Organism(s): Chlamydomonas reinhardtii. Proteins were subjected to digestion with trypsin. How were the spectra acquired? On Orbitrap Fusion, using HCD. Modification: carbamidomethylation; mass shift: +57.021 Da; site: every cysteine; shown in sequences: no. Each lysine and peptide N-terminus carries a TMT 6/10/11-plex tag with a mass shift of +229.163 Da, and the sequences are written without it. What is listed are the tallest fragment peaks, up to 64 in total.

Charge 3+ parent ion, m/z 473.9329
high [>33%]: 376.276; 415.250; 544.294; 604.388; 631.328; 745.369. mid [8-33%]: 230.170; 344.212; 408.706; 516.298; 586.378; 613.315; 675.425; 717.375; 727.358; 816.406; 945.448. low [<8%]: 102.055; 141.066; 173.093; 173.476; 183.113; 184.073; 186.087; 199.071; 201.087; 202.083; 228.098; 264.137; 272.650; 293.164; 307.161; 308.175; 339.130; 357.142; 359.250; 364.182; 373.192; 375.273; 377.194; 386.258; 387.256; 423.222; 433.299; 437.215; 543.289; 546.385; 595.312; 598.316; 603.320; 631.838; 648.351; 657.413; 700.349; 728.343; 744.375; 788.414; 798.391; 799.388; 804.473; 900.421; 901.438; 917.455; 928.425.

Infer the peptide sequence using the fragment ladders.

The precursor at m/z 473.9329, charge 3+, has a neutral mass of 1418.777 Da.

y series read C-terminus first; origin at water plus a proton (19.018):
y1 376.276: +357.258 = K(+229.16)
y3 604.388: +228.112 = a gap consistent with D + L/I, or E + V, or M + P
y4 675.425: +71.037 = A
Whole peptide (MH+) minus the last y ion: 744.36 = a stretch that the mass alone does not identify

b ladder, starting at 1.007 for a proton, read from the N-terminus:
b1 344.212: +343.205 = N with the terminal +229.16
b2 415.250: +71.038 = A
b3 544.294: +129.044 = E
b4 631.328: +87.034 = S
b5 745.369: +114.041 = N
b6 816.406: +71.037 = A
b7 945.448: +129.042 = E
From the final b ion to the full peptide (MH+, water subtracted): 456.33 = a gap consistent with K(+229.16) + V

Across the two ladders, b 945.448 to the complement of y 376.276: 99.07 = V

The matching peptide is NAESNAEVK; 1418.777 Da is its calculated mass.

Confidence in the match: very strong, 99%
Identified fragments:
m/z 102.055: imm E
m/z 173.093: int AE-CO
m/z 184.073: int SN-H2O
m/z 186.087: int NA
m/z 201.087: int AE
m/z 202.083: int SN
m/z 230.170: cleaved tag
m/z 344.212: b1
m/z 359.250: y1-NH3
m/z 376.276: y1
m/z 387.256: a2
m/z 415.250: b2
m/z 516.298: a3
m/z 544.294: b3
m/z 586.378: y3-H2O
m/z 604.388: y3
m/z 613.315: b4-H2O
m/z 631.328: b4
m/z 657.413: y4-H2O
m/z 675.425: y4
m/z 717.375: a5
m/z 727.358: b5-H2O
m/z 728.343: b5-NH3
m/z 745.369: b5
m/z 788.414: a6
m/z 798.391: b6-H2O
m/z 816.406: b6
m/z 917.455: a7
m/z 928.425: b7-NH3
m/z 945.448: b7